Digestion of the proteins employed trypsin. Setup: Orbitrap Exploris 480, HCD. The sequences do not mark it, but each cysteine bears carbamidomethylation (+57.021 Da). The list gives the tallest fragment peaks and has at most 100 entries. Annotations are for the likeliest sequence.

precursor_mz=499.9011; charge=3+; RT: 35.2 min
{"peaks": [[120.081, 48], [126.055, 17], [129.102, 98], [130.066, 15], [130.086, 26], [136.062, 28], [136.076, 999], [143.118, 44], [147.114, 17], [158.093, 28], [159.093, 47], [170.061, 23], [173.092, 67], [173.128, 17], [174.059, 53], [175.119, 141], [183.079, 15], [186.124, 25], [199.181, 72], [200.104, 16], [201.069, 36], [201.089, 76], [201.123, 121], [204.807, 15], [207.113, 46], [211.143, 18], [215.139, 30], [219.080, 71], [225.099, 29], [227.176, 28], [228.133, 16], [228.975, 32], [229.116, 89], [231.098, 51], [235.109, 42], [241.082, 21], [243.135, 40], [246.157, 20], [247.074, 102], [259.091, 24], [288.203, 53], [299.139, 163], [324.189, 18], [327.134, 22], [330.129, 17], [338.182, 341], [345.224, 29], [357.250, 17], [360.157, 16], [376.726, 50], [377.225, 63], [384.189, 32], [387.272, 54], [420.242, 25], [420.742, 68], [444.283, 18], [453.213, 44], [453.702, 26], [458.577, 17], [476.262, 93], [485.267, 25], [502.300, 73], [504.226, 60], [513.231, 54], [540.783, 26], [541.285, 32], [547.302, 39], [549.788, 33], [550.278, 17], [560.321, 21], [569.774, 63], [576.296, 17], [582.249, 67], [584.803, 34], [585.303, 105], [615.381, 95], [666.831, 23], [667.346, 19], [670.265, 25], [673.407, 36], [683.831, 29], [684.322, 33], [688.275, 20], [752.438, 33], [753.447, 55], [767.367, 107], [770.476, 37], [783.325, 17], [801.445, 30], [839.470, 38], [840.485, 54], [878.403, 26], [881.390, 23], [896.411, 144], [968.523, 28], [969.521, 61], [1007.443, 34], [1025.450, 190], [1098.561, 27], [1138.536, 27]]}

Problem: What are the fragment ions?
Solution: y1+ (175.119) | y2+ (338.182) | y3+ (453.213) | y4+ (582.249) | y6+ (767.367) | y6++ (384.189) | y7+ (896.411) | y8+ (1025.450) | y8++ (513.231) | y9+ (1138.536) | y9++ (569.774) | y11++ (683.831) | b2+ (247.074) | b3+ (360.157) | y1-NH3+ (158.093) | y7-H2O+ (878.403) | y8-H2O+ (1007.443) | y8-H2O++ (504.226) | a2+ (219.080) | internal-GK (186.124) | internal-LI-CO (199.181) | internal-DL-CO (201.123) | internal-IE-CO (215.139) | internal-LI (227.176) | internal-DL (229.116) | internal-EE-CO (231.098) | internal-EE-H2O (241.082) | internal-IE (243.135) | internal-EE (259.091) | immonium Y (136.076)

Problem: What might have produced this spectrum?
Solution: MDLIEEGKEDYR
Certainty: 0.99

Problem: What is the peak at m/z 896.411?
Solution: Peak m/z 896.411 -> y7+: the last 7 residues (EGKEDYR), charge 1+.

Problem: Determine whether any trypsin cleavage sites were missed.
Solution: Uncut after K8; total 1.

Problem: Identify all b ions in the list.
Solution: b2 and b3.